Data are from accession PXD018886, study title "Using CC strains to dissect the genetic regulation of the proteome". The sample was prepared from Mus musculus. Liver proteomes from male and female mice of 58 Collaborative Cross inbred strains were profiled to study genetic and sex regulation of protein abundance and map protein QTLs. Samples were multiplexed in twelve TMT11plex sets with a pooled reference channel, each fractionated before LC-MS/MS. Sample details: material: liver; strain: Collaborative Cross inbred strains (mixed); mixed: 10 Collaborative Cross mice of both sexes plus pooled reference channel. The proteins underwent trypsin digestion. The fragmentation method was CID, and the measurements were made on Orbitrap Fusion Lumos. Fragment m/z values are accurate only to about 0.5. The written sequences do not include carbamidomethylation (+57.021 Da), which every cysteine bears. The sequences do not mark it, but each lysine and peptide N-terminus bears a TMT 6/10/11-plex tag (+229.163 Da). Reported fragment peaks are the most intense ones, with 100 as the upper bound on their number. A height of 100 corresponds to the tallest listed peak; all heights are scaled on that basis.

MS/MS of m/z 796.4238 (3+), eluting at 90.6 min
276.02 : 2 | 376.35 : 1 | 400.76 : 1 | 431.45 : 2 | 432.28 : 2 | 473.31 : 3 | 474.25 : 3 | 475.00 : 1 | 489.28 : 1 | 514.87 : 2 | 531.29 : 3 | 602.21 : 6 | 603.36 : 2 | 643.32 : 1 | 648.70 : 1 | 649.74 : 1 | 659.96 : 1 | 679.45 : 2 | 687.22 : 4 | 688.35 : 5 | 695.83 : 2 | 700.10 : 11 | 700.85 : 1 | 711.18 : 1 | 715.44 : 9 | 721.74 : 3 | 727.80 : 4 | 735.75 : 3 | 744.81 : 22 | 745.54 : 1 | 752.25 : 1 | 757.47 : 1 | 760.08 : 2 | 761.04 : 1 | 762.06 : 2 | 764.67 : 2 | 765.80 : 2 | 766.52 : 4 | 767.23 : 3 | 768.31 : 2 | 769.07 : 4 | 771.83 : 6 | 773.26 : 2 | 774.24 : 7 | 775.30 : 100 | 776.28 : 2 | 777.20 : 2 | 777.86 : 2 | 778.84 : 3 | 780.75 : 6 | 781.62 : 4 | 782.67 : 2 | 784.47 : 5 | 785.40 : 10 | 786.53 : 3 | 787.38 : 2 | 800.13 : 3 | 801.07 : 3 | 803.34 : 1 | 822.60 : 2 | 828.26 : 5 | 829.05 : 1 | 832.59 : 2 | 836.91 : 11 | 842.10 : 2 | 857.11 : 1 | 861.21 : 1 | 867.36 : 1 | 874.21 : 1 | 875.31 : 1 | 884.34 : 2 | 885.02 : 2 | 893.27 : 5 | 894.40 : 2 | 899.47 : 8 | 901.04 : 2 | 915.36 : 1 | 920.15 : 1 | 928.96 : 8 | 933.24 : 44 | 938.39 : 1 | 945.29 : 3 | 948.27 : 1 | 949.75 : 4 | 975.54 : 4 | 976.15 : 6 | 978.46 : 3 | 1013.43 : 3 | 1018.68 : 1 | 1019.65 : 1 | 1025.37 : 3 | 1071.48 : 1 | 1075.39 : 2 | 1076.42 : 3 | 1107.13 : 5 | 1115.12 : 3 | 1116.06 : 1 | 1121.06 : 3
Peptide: ALTQCAASGDGNILALAVDAAR (prob. 0.90)
Molecular formula: C97[13C]4H172N29[15N]O34S
Precursor mass error: +0.8 ppm
Explained intensity: 43%
Protein: Methylmalonyl-CoA mutase, mitochondrial (Mmut, P16332)
Protein's organism: Mus musculus
Specificity: one end was not made by the enzyme
Residues whose order the peaks leave open: A1-N12, L14-A15, V18-A21
Identified fragments: 531.29 -> y5, 602.21 -> y6, 603.36 -> y6 13C, 688.35 -> b12^2, 715.44 -> y7, 744.81 -> b13^2, 775.30 -> a5, 785.40 -> b5-H2O, 836.91 -> b15^2, 899.47 -> y9, 928.96 -> b17^2, 1107.13 -> b21^2